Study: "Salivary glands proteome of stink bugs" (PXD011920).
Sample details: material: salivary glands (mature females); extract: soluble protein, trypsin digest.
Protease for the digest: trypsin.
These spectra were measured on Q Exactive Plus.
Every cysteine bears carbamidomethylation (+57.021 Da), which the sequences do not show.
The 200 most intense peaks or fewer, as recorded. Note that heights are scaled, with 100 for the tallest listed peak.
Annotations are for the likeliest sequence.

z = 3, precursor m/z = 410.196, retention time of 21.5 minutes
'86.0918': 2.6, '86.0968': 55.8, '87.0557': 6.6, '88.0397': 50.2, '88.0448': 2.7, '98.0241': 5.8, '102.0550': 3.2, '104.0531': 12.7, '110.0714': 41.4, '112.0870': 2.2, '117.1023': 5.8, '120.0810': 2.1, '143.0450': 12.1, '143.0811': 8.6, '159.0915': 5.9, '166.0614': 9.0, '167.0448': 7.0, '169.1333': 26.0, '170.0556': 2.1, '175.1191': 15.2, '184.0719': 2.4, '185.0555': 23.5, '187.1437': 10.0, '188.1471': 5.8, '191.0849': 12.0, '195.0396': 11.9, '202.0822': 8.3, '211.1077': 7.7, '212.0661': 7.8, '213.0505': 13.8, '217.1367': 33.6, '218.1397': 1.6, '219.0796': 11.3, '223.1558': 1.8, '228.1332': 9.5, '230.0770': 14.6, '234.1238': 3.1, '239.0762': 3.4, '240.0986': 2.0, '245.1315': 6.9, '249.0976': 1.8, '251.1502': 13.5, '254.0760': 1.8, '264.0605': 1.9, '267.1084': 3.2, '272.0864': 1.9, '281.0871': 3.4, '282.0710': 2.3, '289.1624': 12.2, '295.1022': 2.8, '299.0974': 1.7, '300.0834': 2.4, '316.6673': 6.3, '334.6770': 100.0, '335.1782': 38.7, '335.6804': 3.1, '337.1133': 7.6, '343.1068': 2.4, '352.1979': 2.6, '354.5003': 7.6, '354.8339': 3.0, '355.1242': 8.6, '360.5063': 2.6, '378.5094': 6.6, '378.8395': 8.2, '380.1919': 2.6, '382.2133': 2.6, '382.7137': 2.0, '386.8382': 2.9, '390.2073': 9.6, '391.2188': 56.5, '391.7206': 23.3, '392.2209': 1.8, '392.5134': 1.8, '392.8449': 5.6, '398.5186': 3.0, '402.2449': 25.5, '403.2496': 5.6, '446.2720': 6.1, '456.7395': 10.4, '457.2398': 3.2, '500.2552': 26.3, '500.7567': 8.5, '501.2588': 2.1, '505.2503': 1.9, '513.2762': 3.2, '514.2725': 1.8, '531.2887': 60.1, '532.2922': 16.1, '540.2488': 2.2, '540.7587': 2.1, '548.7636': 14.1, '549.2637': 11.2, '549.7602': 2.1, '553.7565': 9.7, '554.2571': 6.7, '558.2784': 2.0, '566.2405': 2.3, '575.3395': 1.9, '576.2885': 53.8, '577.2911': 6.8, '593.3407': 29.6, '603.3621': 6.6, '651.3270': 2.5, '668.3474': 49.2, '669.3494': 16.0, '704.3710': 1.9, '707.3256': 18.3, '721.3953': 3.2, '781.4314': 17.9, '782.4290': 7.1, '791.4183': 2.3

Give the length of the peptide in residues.
The peptide has 10 residues.

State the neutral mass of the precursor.
1227.566 Da, obtained as 3 × (m/z − 1.00728).

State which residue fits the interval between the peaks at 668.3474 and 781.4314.
The distance between the peaks is 113.0840, which fits the residue mass of leucine or isoleucine (L/I), 113.0841.

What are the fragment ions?
- y(1) +R, 175.1191
- y(2) +N, 289.1624
- y(3) +L, 402.2449
- y(4) +E, 531.2887
- y(5) +H, 668.3474
- y(5)²⁺, 334.6770
- y(6) +I, 781.4314
- y(6)²⁺, 391.2188
- y(7)²⁺ +M, 456.7395
- y(8)²⁺ +S, 500.2552
- b(2) +DN, 230.0770
- y(4)-H2O, 513.2762
- y(5)-NH3, 651.3270
- y(6)-H2O²⁺, 382.2133
- y(9)-NH3²⁺, 548.7636
- b(2)-H2O, 212.0661
- b(2)-NH3, 213.0505
- b(3)-H2O, 299.0974
- b(3)-NH3, 300.0834
- a(1), 88.0397
- a(2), 202.0822
- internal-SM-CO, 191.0849
- internal-MI-CO, 217.1367
- internal-SM, 219.0796
- internal-IH-CO, 223.1558
- internal-LN, 228.1332
- internal-MI, 245.1315
- internal-HE-H2O, 249.0976
- internal-IH, 251.1502
- internal-HE, 267.1084
- internal-IHE, 380.1919
- imm L/I, 86.0968
- imm N, 87.0557
- imm E, 102.0550
- imm M, 104.0531
- imm H, 110.0714
- imm R-NH3, 112.0870
- internal-MI-CO isotope, 218.1397
- y(5)²⁺ isotope, 335.1782
- y(5)²⁺ 2nd isotope, 335.6804
- y(6)-H2O²⁺ isotope, 382.7137
- y(6)²⁺ isotope, 391.7206
- y(6)²⁺ 2nd isotope, 392.2209
- y(3) isotope, 403.2496
- y(7)²⁺ isotope, 457.2398
- y(8)²⁺ isotope, 500.7567
- y(8)²⁺ 2nd isotope, 501.2588
- y(4) isotope, 532.2922
- y(9)-NH3²⁺ isotope, 549.2637
- y(9)-NH3²⁺ 2nd isotope, 549.7602
- y(5) isotope, 669.3494
- y(6) isotope, 782.4290

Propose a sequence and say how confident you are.
DNSMIHELNR
Confidence in the match: high